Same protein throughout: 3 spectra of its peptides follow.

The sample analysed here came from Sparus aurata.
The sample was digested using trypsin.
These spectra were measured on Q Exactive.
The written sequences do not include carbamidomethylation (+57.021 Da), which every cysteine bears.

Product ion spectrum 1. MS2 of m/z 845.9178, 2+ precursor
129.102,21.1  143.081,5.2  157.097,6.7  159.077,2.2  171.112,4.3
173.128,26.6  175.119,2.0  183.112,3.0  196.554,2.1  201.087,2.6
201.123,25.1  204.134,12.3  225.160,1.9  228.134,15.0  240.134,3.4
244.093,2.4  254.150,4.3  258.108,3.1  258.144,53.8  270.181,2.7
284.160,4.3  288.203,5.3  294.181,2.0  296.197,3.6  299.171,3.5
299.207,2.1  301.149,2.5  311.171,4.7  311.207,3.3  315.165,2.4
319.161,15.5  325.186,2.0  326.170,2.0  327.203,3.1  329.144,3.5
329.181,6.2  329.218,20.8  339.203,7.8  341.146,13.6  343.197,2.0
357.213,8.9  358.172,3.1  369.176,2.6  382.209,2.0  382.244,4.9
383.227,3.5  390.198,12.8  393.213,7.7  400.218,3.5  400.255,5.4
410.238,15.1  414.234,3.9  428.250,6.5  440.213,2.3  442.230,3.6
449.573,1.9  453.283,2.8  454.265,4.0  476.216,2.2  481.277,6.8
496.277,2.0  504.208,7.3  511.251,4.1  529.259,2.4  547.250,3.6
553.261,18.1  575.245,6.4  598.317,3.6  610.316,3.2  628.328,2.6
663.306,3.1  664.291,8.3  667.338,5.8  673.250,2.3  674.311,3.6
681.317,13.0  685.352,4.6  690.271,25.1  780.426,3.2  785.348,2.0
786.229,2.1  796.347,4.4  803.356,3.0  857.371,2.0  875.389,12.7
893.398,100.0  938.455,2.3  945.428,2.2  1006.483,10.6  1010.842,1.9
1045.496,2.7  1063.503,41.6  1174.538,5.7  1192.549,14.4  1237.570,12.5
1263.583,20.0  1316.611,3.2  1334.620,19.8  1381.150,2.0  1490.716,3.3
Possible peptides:
#1 SLGVAAEGLPDQYADGK (99%)
Peaks accounted for: 204.134 y2, 319.161 y3, 390.198 y4, 553.261 y5, 681.317 y6, 796.347 y7, 893.398 y8, 1006.483 y9, 1063.503 y10, 1192.549 y11, 1263.583 y12, 1334.620 y13, 1490.716 y15, 201.123 b2, 258.144 b3, 357.213 b4, 428.250 b5, 628.328 b7, 685.352 b8, 129.102 y1-H2O, 301.149 y3-H2O, 663.306 y6-H2O, 664.291 y6-NH3, 875.389 y8-H2O, 1045.496 y10-H2O, 1174.538 y11-H2O, 1316.611 y13-H2O, 183.112 b2-H2O, 240.134 b3-H2O, 339.203 b4-H2O, 410.238 b5-H2O, 481.277 b6-H2O, 610.316 b7-H2O, 667.338 b8-H2O, 780.426 b9-H2O, 173.128 a2, 329.218 a4, 400.255 a5, 143.081 int. AA, 157.097 int. GV, 171.112 int. LG, 201.087 int. AE, 228.134 int. GVA, 244.093 int. DQ, 258.108 int. AEG, 270.181 int. LGV, 299.171 int. GVAA, 326.170 int. LPD, 329.144 int. AAEG, 341.146 int. PDQ, 504.208 int. PDQY, 575.245 int. PDQYA, 690.271 int. PDQYAD

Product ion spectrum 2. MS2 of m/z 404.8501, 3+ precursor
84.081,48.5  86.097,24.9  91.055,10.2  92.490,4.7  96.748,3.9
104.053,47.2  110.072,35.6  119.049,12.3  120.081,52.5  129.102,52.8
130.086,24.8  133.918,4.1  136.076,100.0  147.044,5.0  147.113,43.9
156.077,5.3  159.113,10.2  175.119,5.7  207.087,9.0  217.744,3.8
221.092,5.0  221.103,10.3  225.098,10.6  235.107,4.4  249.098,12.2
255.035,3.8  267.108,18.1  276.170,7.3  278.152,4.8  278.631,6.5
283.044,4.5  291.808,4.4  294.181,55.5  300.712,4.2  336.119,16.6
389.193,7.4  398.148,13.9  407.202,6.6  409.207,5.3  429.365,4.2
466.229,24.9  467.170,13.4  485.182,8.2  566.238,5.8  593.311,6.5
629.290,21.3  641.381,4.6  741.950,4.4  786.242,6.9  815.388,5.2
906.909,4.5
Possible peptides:
#1 MEHSVYGDFK (99%)
Peaks accounted for: 147.113 y1, 294.181 y2, 409.207 y3, 466.229 y4, 629.290 y5, 815.388 y7, 398.148 b3, 485.182 b4, 129.102 y1-H2O, 130.086 y1-NH3, 276.170 y2-H2O, 467.170 b4-H2O, 566.238 b5-H2O, 207.087 int. HS-H2O, 221.092 int. YG, 225.098 int. HS, 249.098 int. EH-H2O, 267.108 int. EH, 336.119 int. YGD, 84.081 K-NH3 immonium, 104.053 M immonium, 110.072 H immonium, 120.081 F immonium, 136.076 Y immonium

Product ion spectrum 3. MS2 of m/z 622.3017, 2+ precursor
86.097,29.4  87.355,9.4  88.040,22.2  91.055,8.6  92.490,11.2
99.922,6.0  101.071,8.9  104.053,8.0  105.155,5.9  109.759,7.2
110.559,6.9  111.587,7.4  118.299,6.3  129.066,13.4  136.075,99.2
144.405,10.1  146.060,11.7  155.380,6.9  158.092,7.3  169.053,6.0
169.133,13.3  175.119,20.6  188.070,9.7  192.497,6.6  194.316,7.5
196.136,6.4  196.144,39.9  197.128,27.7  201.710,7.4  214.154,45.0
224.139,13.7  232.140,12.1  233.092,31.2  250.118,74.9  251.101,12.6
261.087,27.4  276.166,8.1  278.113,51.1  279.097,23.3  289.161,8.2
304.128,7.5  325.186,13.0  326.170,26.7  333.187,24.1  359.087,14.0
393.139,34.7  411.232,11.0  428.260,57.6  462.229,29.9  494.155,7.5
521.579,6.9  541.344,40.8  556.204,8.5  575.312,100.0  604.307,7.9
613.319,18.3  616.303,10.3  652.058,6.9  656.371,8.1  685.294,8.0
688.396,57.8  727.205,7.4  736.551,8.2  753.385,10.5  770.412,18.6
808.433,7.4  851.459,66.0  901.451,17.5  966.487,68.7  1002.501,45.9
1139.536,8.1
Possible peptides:
#1 NYDYILETGR (99%)
Peaks accounted for: 175.119 y1, 232.140 y2, 333.187 y3, 462.229 y4, 575.312 y5, 688.396 y6, 851.459 y7, 966.487 y8, 278.113 b2, 393.139 b3, 556.204 b4, 158.092 y1-NH3, 261.087 b2-NH3, 250.118 a2, 251.101 int. YD-CO, 279.097 int. YD, 86.097 L/I immonium, 88.040 D immonium, 136.075 Y immonium

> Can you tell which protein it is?
Glycine N-methyltransferase (GNMT, A0A671WPK4).

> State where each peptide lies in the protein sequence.
SLGVAAEGLPDQYADGK (11-27), NYDYILETGR (179-188), MEHSVYGDFK (265-274).

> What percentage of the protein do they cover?
covered=37; length=295 residues; coverage=13%